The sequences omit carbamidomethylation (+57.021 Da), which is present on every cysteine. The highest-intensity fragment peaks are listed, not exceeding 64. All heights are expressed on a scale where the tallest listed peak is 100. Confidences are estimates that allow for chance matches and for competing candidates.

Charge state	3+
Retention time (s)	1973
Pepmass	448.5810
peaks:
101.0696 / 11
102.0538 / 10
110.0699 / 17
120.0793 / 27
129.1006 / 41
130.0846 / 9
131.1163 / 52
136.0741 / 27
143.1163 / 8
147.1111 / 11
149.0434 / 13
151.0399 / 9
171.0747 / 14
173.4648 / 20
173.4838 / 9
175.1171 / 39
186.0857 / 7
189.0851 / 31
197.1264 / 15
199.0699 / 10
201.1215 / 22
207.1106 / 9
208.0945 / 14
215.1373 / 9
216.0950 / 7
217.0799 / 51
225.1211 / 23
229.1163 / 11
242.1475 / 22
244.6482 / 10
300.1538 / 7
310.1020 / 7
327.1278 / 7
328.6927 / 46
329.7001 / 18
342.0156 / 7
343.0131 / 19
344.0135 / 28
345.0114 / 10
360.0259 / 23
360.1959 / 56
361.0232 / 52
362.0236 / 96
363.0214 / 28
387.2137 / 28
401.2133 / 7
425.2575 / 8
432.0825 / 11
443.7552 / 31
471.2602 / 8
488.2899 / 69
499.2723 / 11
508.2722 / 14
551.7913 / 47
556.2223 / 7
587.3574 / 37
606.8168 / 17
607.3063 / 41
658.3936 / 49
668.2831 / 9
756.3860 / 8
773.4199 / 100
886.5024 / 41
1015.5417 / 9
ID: LQSEIDAVKGQR - 99%
Chemical formula: C56H98N18O20 | Calculated monoisotopic mass: 1342.7205 Da | Cleavages seen: 9 of 11 | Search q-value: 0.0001 | Precursor neutral mass: 1342.721 Da | Order not fixed by the main ion series: L1-Q2, G10-Q11
Labelled peaks: 773.4199 y7, 488.2899 y4, 360.1959 y3, 217.0799 SE internal, 658.3936 y6, 551.7913 y10^2, 886.5024 y8, 607.3063 y11-17^2, 175.1171 y1, 587.3574 y5, 443.7552 y8^2, 189.0851 SE-28 internal, 387.2137 y7^2, 225.1211 b2-17, 242.1475 b2, 201.1215 ID-28 internal, 329.7001 y6^2, 606.8168 y11-18^2, 508.2722 y9^2, 229.1163 ID internal, 499.2723 y9-18^2, 101.0696 imm(Q), 244.6482 y4^2, 102.0538 imm(E), 199.0699 SE-18 internal, 1015.5417 y9, 756.3860 y7-17, 471.2602 y4-17, 216.0950 QS internal, 186.0857 GQ internal, 300.1538 IDA internal

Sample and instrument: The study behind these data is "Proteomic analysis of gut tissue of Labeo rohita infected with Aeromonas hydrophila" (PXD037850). The sample was obtained from Labeo rohita. Recorded for this sample: material: intestine tissue; treatment: vehicle (PBS injection); time: 48 hours post infection. Digestion of the proteins employed trypsin. Data were collected with HCD fragmentation on Orbitrap Fusion.